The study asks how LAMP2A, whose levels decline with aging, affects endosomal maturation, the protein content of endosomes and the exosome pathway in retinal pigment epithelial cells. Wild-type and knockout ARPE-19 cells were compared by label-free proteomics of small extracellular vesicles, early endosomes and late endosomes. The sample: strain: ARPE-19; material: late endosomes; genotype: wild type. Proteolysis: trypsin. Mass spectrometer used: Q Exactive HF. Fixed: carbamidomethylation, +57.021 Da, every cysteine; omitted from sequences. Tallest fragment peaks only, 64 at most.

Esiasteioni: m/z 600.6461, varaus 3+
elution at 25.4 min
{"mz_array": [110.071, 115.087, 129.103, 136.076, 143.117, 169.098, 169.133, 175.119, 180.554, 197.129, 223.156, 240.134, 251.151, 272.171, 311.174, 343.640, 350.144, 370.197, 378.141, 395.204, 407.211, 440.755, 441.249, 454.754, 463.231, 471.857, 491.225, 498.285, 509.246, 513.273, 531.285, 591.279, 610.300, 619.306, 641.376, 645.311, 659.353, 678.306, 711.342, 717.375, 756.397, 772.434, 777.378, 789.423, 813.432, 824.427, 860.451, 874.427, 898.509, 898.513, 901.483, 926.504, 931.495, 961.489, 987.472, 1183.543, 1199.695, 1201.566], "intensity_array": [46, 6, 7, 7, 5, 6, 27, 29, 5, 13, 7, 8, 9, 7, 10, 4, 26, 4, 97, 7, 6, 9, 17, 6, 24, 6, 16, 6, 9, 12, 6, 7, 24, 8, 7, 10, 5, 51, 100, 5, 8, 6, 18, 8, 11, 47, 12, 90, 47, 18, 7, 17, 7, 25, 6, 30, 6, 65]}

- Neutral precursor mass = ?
  1798.916 Da, found by subtracting 1.00728 from the m/z and multiplying the difference by 3.

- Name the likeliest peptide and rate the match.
  QRLDKDGIPVSSEAER
ID confidence: 99%

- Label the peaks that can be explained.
  y1+ 175.119
b6-NH3++ 370.197
b7++ 407.211
b8-H2O++ 454.754
b4+ 513.273
y5+ 591.279
b5+ 641.376
y6+ 678.306
b6+ 756.397
y7+ 777.378
b7+ 813.432
y8+ 874.427
a8+ 898.513
b8+ 926.504

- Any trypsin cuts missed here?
  Missed cleavage count: 2; located after R2 and K5.